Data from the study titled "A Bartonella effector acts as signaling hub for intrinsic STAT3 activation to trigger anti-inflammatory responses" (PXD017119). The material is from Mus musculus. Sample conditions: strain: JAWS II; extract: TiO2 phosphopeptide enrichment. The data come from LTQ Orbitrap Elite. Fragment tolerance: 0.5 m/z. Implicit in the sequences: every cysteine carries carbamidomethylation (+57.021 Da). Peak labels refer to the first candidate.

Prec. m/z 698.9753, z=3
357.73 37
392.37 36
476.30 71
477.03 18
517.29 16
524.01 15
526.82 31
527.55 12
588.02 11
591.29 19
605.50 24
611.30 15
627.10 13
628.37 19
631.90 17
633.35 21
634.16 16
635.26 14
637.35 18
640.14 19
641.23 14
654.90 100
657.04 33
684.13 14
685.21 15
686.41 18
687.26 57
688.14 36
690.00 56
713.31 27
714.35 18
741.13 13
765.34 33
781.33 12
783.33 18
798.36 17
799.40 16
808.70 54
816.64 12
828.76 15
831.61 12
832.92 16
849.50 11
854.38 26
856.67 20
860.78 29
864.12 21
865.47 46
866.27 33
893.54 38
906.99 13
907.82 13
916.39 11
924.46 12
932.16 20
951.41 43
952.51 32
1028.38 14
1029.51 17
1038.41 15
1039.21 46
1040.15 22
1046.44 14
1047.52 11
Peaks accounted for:
  517.29 y4
  951.41 y8
  476.30 y8++
  526.82 y9++
  808.70 y14++
  865.47 y15++
  685.21 b7-H3PO4
  798.36 b8-H3PO4
  1046.44 b10-H3PO4
  524.01 b10-H3PO4++
  741.13 b14-H3PO4++
  392.37 y6++ or b7++
  657.04 y11++ or b12++
  765.34 y13++ or b7-H2O
  783.33 y6 or b7
  854.38 y7 or b15++
  952.51 y8 isotope
  1047.52 b10-H3PO4 isotope
Proposed sequence: S[Phospho]PTNSSEIFTPAHEENVR - 0.75 / SPTNSSEIFT[Phospho]PAHEENVR - 0.10 / SPTNS[Phospho]SEIFTPAHEENVR - 0.05 / SPT[Phospho]NSSEIFTPAHEENVR - 0.05
Localization is not certain.
Protein match: Mapk-regulated corepressor-interacting protein 1 (Mcrip1, Q3UGS4)
Location: 21-38